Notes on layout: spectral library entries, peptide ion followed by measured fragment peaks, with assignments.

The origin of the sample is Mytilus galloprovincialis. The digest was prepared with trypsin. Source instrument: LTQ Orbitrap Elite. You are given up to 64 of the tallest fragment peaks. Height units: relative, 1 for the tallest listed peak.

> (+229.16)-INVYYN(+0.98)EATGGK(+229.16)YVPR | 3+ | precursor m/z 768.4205
110.071   0.06
136.076   0.50 [immonium Y]
175.119   0.14 [y1]
186.124   0.13 [y3^2+]
188.160   0.08
214.119   0.07 [NV internal]
228.135   0.07
230.170   0.77 [whole tag]
251.248   0.81
253.242   0.81
255.145   0.12 [y2-NH3]
255.249   0.10
255.261   0.73
261.269   1.00
272.172   0.14 [y2]
299.140   0.06
315.259   0.19 [a1]
343.254   0.21 [b1]
371.241   0.06 [y3]
377.183   0.05 [NVY internal]
457.296   0.32 [b2]
528.371   0.19 [a3]
556.366   0.49 [b3]
719.431   0.40 [b4]
835.489   0.05
882.494   0.10 [b5]
900.512   0.07
906.523   0.07
997.520   0.32 [b6]
1005.603   0.14 [y7]
1051.524   0.07
1074.565   0.05
1106.651   0.07 [y8]
1126.562   0.12 [b7]
1148.599   0.07
1149.605   0.23
1151.606   0.06
1152.611   0.20
1162.879   0.05
1177.693   0.23 [y9]
1215.585   0.07
1264.622   0.07
1267.636   0.06
1306.736   0.23 [y10]
1307.721   0.08
1361.661   0.05
1377.702   0.08
1378.675   0.16
1379.697   0.13
1380.675   0.09
1404.740   0.07 [y11-NH3]
1421.761   0.49 [y11]
1422.588   0.05
1423.750   0.06
1430.700   0.09
1568.785   0.07
1584.821   0.43 [y12]
1593.754   0.07
1652.433   0.05
1733.802   0.05
1747.866   0.22
1779.793   0.05
1805.871   0.06
1917.950   0.07
Estimated confidence: firm, 99%

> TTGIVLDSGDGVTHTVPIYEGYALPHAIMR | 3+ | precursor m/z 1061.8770
110.071   0.05 [immonium H]
136.076   0.02 [immonium Y]
143.118   0.04
145.029   0.02
175.109   0.03 [a2]
181.358   0.02
183.150   0.03
185.092   0.06 [b2-H2O]
203.104   0.02 [b2]
211.119   0.02 [TH-CO internal]
235.119   0.06 [PH internal]
239.114   0.04 [TH internal]
242.113   0.15 [b3-H2O]
255.261   0.03
260.124   0.08 [b3]
272.161   0.02 [TGI internal]
283.177   0.02
306.159   0.03 [y2]
327.203   0.02
340.162   0.02 [THT internal]
345.213   0.08 [a4]
355.199   0.02 [b4-H2O]
373.210   0.02 [b4]
423.290   0.02
438.598   0.02
454.266   0.03 [b5-H2O]
490.280   0.03 [y4]
496.249   0.02
501.254   0.02
560.280   0.02
566.084   0.02
661.301   0.02
707.366   0.05 [y6-NH3]
724.392   0.15 [y6]
837.479   0.06 [y7]
870.362   0.03
876.413   0.02
883.396   0.02
908.513   0.05 [y8]
926.208   0.02
952.028   0.02
955.453   0.02
966.428   0.02
1064.491   0.03
1071.578   0.03 [y9]
1128.593   0.13 [y10]
1133.777   0.02
1196.439   0.02
1208.326   0.03
1251.915   0.02
1257.636   0.10 [y11]
1259.780   0.02
1373.994   0.02
1420.706   0.10 [y12]
1505.372   0.03
1533.774   0.04 [y13]
1613.805   0.11 [y14-NH3]
1630.841   1.00 [y14]
1729.889   0.07 [y15]
1793.526   0.03
1813.913   0.03 [y16-NH3]
1820.130   0.03
1830.951   0.14 [y16]
1858.232   0.03
Estimated confidence: firm, 99%

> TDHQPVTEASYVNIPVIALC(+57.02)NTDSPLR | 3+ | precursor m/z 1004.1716
110.071   0.05 [immonium H]
136.076   0.20 [immonium Y]
169.134   0.12 [PV-CO internal]
175.119   0.05 [y1]
197.129   0.12 [PV internal]
200.139   0.02
214.118   0.03 [VN internal]
223.108   0.03
230.171   0.10
253.242   0.09
255.261   0.09
259.275   0.11
266.125   0.04 [HQ internal]
302.134   0.02 [TEA internal]
310.213   0.06 [IPV internal]
354.141   0.08 [b3]
368.229   0.05 [y3-NH3]
371.169   0.04
376.276   0.03
381.250   0.06 [PVIA internal]
385.256   0.05 [y3]
427.218   0.02 [PVTE internal]
455.262   0.02 [y4-NH3]
472.288   0.22 [y4]
482.199   0.23 [b4]
498.255   0.02 [PVTEA internal]
518.350   0.03
567.278   0.03
579.251   0.02 [b5]
587.313   0.02 [y5]
678.321   0.09 [b6]
688.362   0.02 [y6]
742.382   0.02
761.354   0.02 [b7-H2O]
779.365   0.04 [b7]
802.404   0.07 [y7]
890.395   0.02 [b8-H2O]
908.413   0.08 [b8]
961.458   0.02
962.435   0.17 [y8]
979.450   0.07 [b9]
1048.468   0.25 [b10-H2O]
1066.479   0.12 [b10]
1075.522   0.14 [y9]
1128.538   0.02 [y10-H2O]
1146.558   0.25 [y10]
1148.552   0.02
1201.544   0.02 [a11]
1211.529   0.10 [b11-H2O]
1229.540   0.06 [b11]
1240.657   0.02
1259.637   0.17 [y11]
1329.605   0.02
1358.705   0.03 [y12]
1359.723   0.04
1411.729   0.02
1412.742   0.02
1425.734   0.02
1438.726   0.05 [y13-NH3]
1442.660   0.04 [b13]
1443.642   0.03
1455.763   1.00 [y13]
1568.836   0.03 [y14]
1682.854   0.03
Estimated confidence: firm, 99%